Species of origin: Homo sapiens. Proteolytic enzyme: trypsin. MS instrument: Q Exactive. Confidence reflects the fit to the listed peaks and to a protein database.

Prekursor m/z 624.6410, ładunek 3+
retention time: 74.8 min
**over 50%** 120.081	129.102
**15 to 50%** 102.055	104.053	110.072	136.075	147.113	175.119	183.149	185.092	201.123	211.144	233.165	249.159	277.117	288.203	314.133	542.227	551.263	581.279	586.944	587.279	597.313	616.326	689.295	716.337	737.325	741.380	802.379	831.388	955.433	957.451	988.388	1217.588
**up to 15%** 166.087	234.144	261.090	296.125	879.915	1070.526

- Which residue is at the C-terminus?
  K, lysine.

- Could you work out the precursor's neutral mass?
  1870.901 Da, obtained as 3 × (m/z − 1.00728).

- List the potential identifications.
  IPPSEMFLSETDKYSK
Confidence: very high, 99%

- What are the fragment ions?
  102.055 = imm E | 104.053 = imm M | 120.081 = imm F | 129.102 = y1-H2O | 136.075 = imm Y | 147.113 = y1 | 183.149 = a2 | 185.092 = int(PS) | 201.123 = int(LS) | 211.144 = b2 | 234.144 = y2 | 261.090 = int(EM) | 296.125 = int(PSE-H2O) | 314.133 = int(PSE) | 542.227 = int(PPSEM) | 586.944 = y15³⁺ | 587.279 = y15³⁺ isotope | 689.295 = int(PPSEMF) | 741.380 = y6 | 802.379 = b7 | 831.388 = y14²⁺ | 879.915 = y15²⁺ | 957.451 = y8 | 1070.526 = y9